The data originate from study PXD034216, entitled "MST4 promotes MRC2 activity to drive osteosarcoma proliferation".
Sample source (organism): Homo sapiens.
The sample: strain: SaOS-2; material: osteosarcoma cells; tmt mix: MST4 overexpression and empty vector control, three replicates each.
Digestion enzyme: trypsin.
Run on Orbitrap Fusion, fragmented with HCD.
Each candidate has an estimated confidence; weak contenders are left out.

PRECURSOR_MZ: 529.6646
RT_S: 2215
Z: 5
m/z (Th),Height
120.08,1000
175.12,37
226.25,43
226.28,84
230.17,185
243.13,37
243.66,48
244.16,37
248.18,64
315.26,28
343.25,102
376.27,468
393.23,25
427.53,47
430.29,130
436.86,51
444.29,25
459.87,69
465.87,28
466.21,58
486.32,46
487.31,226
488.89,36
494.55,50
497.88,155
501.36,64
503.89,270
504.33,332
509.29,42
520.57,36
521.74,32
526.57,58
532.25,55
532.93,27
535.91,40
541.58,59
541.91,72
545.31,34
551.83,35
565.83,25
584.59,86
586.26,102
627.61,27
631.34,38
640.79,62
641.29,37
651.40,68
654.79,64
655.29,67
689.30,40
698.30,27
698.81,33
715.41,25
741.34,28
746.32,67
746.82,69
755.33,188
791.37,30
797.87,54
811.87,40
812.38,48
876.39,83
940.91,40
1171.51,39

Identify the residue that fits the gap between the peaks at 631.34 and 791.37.
The distance between the peaks is 160.03, which fits the residue mass of cysteine (C) with carbamidomethylation, 160.03.

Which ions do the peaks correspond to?
immonium F at 120.08; tag ion at 230.17; LE internal at 243.13; y2-NH3++ at 244.16; y1+ at 376.27; b1+ at 393.23; b8+++ at 436.86; b9+++ at 465.87; y2-H2O+ at 486.32; y2-NH3+ at 487.31; b10+++ at 503.89; y2+ at 504.33; b6++ at 521.74; b11+++ at 541.58; b11+++ M+1 at 541.91; b12+++ at 584.59; b7++ at 586.26; b13+++ at 627.61; b3+ at 631.34; y3+ at 651.40; b8++ at 654.79; b8++ M+1 at 655.29; b9-H2O++ at 689.30; b9++ at 698.30; b9++ M+1 at 698.81; b10-H2O++ at 746.32; b10-NH3++ at 746.82; b10++ at 755.33; b4+ at 791.37; b11++ at 811.87; b11++ M+1 at 812.38; b12++ at 876.39; b13++ at 940.91; b7+ at 1171.51

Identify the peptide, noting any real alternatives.
1) (+229.16)-YHTC(+57.02)HNEHSNLEELFQK(+229.16) | near certain

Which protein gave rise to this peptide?
Transmembrane protein 87B (TMEM87B, Q96K49), residues 95 to 111.

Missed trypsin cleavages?
None.

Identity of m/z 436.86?
The ion b8+++ accounts for m/z 436.86: the first 8 residues (YHTCHNEH), charge 3+.

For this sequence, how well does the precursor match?
The calculated m/z comes out at 529.6654, for an error of -1.5 ppm.